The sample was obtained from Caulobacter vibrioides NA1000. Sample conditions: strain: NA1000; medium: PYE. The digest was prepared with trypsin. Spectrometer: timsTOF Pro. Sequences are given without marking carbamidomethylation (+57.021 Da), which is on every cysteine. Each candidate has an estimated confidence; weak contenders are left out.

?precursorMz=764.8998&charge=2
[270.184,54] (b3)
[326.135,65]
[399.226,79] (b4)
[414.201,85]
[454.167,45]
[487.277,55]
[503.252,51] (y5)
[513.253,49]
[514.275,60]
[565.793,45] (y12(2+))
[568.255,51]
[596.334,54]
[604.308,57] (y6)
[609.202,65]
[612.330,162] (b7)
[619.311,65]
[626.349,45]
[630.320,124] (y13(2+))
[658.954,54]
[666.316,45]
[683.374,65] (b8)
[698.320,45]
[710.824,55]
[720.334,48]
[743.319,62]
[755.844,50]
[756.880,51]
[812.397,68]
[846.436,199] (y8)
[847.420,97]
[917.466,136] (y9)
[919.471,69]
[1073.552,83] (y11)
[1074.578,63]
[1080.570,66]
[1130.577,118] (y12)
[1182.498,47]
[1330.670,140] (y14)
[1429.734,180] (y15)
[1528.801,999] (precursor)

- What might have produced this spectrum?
  VVAEGGVAELTAGEAR
Confidence: 99%

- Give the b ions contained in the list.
  b3, b4, b7 and b8.

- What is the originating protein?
  ABC-type multidrug transport system, ATPase component (CCNA_01335, A0A0H3C936), residues 208 to 223.

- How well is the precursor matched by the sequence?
  From the calculated m/z, 764.9019, an error of -2.8 ppm follows.